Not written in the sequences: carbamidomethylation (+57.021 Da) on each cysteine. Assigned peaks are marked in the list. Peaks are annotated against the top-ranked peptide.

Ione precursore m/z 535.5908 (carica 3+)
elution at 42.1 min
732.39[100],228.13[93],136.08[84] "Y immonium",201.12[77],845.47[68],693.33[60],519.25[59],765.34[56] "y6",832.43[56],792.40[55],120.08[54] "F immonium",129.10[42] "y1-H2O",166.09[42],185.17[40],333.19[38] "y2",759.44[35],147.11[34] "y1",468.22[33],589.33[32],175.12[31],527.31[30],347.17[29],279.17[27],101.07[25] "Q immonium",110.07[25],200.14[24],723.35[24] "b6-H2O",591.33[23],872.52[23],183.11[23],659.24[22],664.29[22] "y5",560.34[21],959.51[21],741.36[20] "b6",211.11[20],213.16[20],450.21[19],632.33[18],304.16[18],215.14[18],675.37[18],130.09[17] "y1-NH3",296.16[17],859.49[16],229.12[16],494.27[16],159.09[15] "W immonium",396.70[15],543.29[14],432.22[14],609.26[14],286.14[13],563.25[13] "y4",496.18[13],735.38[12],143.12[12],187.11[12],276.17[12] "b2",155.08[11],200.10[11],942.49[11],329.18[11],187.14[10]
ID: KFSYQSVTTDDWK
Estimated confidence: near certain
Alternatives: none close
Modified residues: none; Theoretical neutral mass: 1603.7518 Da; Precursor mass error: -0.8 ppm; Intensity explained: 24%; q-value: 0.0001; Protein's organism: Mus musculus

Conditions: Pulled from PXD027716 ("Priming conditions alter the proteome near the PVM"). Organism: Mus musculus. Methanol-fixed infected cells (2 h post-infection) stained for GBP2 and T. gondii; AutoSTOMP 2-photon photo-biotinylation of target regions; urea/SDS lysis, streptavidin bead enrichment, SDS elution, trypsin digestion; label-free LC-MS/MS on Q Exactive HF. The sample: strain: T. gondii ME49 expressing GFP and luciferase; material: bone marrow-derived dendritic cells; treatment: Toxoplasma gondii infection; time: 2 h post-infection. Protein cleavage by trypsin. For these measurements the instrument was Q Exactive HF and fragmentation was done by HCD.